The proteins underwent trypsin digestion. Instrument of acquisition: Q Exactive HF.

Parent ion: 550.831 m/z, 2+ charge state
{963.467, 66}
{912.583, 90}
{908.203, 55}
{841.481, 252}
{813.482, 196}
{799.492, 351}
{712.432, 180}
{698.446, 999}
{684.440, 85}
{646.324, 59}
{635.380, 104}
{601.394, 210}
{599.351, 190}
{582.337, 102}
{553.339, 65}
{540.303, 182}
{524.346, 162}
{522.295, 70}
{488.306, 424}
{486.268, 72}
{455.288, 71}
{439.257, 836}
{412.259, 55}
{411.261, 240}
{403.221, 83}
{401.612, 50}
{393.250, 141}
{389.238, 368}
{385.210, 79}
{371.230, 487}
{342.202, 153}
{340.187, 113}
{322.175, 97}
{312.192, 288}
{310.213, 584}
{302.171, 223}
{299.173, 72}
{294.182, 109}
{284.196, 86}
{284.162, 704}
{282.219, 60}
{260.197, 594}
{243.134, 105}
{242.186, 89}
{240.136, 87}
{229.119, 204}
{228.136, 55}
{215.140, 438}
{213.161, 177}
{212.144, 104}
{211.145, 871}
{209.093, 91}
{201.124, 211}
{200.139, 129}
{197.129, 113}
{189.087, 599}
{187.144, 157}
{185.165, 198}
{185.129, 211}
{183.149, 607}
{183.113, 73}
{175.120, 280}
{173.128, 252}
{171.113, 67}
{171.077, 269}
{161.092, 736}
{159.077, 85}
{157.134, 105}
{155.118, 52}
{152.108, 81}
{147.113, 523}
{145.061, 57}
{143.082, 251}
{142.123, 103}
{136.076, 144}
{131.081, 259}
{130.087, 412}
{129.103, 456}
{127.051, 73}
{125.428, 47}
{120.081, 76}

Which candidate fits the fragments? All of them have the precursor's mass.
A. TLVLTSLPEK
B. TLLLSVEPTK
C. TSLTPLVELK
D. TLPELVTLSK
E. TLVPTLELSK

Answer: C

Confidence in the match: almost certain
Identified fragments: {"129.103": "y1-H2O", "130.087": "y1-NH3", "147.113": "y1", "161.092": "a2", "171.077": "b2-H2O", "173.128": "internal SL-CO", "183.113": "internal SL-H2O", "183.149": "internal PL-CO", "185.165": "internal LV-CO", "187.144": "internal LT-CO", "189.087": "b2", "197.129": "internal LT-H2O", "201.124": "internal SL", "211.145": "internal PL", "213.161": "internal LV", "215.140": "internal LT", "229.119": "internal VE", "242.186": "y2-H2O", "243.134": "internal EL", "260.197": "y2", "284.162": "b3-H2O", "294.182": "internal LTP-H2O", "302.171": "b3", "310.213": "internal PLV", "312.192": "internal LTP", "342.202": "internal LVE", "371.230": "y3-H2O", "385.210": "b4-H2O", "389.238": "y3", "403.221": "b4", "411.261": "internal TPLV", "439.257": "internal PLVE", "455.288": "internal LVEL", "488.306": "y4", "601.394": "y5", "698.446": "y6", "712.432": "b7", "799.492": "y7", "841.481": "b8", "912.583": "y8"}